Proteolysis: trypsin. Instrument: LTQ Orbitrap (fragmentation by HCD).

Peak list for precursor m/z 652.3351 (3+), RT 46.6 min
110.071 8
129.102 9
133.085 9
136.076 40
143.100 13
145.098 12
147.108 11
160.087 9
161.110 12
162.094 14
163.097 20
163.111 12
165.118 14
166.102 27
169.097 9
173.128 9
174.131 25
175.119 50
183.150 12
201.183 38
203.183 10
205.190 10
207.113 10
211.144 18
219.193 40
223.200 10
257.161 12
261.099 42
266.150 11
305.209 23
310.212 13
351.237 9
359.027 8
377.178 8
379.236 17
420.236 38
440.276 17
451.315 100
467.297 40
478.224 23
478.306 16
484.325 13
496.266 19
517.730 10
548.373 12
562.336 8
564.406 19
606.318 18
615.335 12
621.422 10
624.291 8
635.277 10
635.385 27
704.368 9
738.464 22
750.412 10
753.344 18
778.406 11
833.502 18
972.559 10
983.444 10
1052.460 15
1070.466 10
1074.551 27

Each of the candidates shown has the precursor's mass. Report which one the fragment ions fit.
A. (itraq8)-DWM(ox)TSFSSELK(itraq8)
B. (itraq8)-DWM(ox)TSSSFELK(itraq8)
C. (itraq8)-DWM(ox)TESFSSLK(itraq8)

C, i.e. (itraq8)-DWM(ox)TESFSSLK(itraq8). Matches (b and y ions) = 5 for A, 5 for B and 9 for C.

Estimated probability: 99%
Labelled peaks: y(1) 451.315 | b(1) 420.236 | tag ion 305.209 | y(4) 738.464 | y(2) 564.406 | b(3) 753.344 | b(2) 606.318 | b(6)-18 1052.460 | b(6) 1070.466 | y(6) 972.559 | b(5) 983.444